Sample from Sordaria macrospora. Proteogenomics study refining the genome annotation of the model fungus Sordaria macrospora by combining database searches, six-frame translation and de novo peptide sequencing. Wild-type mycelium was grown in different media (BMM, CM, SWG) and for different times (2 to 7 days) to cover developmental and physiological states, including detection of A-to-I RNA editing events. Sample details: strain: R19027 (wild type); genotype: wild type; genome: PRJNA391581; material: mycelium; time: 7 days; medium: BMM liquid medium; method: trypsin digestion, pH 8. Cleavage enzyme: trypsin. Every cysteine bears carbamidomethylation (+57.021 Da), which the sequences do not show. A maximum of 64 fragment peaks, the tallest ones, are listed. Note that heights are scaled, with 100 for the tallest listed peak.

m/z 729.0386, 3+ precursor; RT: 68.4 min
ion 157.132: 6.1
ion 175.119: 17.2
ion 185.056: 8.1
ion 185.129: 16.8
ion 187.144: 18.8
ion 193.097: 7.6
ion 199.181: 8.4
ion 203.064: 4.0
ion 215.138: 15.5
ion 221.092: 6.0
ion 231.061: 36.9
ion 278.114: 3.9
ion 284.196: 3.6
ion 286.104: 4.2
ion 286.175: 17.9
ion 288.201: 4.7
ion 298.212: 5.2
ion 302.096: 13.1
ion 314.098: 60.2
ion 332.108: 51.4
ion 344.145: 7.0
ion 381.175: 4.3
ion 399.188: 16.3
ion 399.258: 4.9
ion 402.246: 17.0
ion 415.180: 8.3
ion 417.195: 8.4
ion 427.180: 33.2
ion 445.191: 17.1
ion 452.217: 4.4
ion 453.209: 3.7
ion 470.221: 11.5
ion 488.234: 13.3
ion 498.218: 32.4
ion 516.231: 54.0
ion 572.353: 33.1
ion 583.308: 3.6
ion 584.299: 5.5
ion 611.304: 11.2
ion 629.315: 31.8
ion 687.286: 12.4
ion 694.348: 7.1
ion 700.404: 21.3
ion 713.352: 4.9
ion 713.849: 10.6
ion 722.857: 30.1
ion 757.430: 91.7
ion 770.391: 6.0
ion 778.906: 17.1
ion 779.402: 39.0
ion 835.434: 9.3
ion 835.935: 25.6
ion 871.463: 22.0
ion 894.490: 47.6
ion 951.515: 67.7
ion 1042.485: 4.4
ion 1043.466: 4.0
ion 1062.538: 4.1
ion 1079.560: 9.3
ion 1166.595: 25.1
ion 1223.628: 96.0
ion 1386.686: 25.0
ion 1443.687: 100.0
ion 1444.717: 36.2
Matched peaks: 175.12 y1 +R | 288.20 y2 +L | 402.25 y3 +N | 572.35 y5 +GL | 700.40 y6 +Q | 757.43 y7 +G | 894.49 y8 +H | 951.52 y9 +G | 1079.56 y10 +Q | 1166.60 y11 +S | 1223.63 y12 +G | 1386.69 y13 +Y | 1443.69 y14 +G | 778.91 y15++ +I | 835.43 y16++ +L | 231.06 b2 +N(+0.98)D | 332.11 b3 +T | 445.19 b4 +L | 516.23 b5 +A | 629.32 b6 +L | 1062.54 y10-NH3 | 713.35 y14-H2O++ | 713.85 y14-NH3++ | 770.39 y15-NH3++ | 314.10 b3-H2O | 427.18 b4-H2O | 498.22 b5-H2O | 611.30 b6-H2O | 203.06 a2 | 417.20 a4 | 488.23 a5 | 157.13 LA-CO internal | 185.13 LA internal | 187.14 TL-CO internal | 193.10 GY-CO internal | 215.14 TL internal | 221.09 GY internal | 278.11 GYG internal | 284.20 LIG internal | 286.18 TLA internal | 298.21 LAL internal | 399.26 TLAL internal
Putative peptide: N(+0.98)DTLALIGYGSQGHGQGLNLR
P(correct): 0.98
Modifications: deamidation on N1 | Theoretical neutral mass: 2184.0923 Da | Error: +0.7 ppm